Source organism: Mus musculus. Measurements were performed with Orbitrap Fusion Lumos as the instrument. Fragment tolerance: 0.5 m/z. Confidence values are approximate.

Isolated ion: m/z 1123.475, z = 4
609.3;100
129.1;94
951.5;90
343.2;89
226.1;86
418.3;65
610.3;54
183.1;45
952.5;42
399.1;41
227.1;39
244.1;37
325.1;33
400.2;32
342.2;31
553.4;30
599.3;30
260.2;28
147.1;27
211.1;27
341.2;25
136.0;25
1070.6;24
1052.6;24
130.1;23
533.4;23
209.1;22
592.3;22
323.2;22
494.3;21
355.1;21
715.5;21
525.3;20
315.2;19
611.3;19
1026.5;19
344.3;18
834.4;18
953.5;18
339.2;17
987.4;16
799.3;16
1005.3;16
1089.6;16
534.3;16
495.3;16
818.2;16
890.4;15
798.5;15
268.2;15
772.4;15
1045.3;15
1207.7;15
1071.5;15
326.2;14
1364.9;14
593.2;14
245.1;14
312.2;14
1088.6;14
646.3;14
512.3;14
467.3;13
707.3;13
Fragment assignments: none made
Peptide call: no peptide assigned
Precursor neutral mass: 4489.871 Da